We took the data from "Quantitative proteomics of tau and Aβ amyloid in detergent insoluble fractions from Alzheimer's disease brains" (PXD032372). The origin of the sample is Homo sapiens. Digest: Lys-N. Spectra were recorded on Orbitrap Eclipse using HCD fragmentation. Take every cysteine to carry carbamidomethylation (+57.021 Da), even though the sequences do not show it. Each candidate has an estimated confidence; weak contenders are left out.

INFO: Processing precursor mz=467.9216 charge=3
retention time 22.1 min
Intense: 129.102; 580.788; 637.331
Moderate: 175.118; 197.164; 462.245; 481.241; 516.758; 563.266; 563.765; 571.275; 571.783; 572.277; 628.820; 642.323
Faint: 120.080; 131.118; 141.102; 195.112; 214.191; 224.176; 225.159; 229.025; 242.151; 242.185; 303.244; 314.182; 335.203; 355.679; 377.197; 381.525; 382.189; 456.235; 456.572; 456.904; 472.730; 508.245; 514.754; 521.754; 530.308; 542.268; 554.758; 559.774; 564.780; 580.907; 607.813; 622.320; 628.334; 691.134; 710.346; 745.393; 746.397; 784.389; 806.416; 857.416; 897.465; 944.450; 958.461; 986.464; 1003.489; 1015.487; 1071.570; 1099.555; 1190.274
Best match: KIQASFRGHMAR (99%)
Formula: C60H100N22O15S; Monoisotopic mass: 1400.7459 Da; Explained intensity: 70%; Cleavages seen: 7 of 11; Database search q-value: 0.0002; Source protein: Neurogranin (NRGN, Q92686); Precursor neutral mass: 1400.743 Da; Residues the ladder does not order: S5-R7, G8-H9, M10-A11
Matched peaks:
120.080: imm F
175.118: y_1
214.191: a_2
224.176: b_2-H2O
225.159: b_2-NH3
242.151: int IQ
242.185: b_2
355.679: y_6-NH3(2+)
377.197: y_3
462.245: parent-NH3(3+)
472.730: y_8-NH3(2+)
481.241: y_8(2+)
508.245: y_9-NH3(2+)
516.758: y_9(2+)
571.275: y_5
571.783: y_10-H2O(2+)
572.277: y_10-NH3(2+)
580.788: y_10(2+)
628.820: y_11-NH3(2+)
637.331: y_11(2+)
710.346: y_6-NH3
857.416: y_7-NH3
944.450: y_8-NH3
1015.487: y_9-NH3